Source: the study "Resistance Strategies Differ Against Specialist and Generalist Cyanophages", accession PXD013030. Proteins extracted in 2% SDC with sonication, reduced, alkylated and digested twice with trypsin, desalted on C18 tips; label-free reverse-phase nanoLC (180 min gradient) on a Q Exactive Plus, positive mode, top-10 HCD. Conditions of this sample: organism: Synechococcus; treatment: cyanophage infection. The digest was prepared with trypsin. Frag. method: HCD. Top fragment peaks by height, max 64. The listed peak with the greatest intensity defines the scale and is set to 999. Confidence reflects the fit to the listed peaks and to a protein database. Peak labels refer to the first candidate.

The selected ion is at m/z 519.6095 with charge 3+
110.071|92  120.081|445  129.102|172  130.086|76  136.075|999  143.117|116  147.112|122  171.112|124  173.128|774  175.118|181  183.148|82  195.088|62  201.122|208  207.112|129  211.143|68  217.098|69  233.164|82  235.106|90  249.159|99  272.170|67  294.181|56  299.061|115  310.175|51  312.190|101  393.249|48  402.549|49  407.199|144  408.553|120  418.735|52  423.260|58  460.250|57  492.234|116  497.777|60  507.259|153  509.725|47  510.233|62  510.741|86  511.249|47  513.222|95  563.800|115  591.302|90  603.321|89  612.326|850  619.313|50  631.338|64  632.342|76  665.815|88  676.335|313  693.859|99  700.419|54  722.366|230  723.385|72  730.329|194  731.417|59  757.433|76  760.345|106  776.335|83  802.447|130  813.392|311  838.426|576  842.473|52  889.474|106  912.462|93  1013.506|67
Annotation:
175.118,y1+
619.313,y6+
676.335,y7+
813.392,y8+
407.199,y8++
912.462,y9+
1013.506,y10+
507.259,y10++
563.800,y11++
612.326,y12++
408.553,y12+++
693.859,y13++
722.366,y14++
171.112,b2+
603.321,y12-H2O++
143.117,a2+
173.128,internal TV-CO
183.148,internal PL-CO
195.088,internal HG
201.122,internal TV
211.143,internal PL
294.181,internal PLT-H2O
312.190,internal PLT
110.071,imm. H
136.075,imm. Y
Top hit: IGYPLTVHGTGGQTR (confident)
Mods: none; Calculated monoisotopic mass: 1555.8107 Da; Intensity explained: 57%; Bonds covered: 10 of 14; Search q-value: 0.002; Measured neutral mass: 1555.807 Da; Termini: one end was not made by the enzyme; Residues whose order the peaks leave open: T10-T14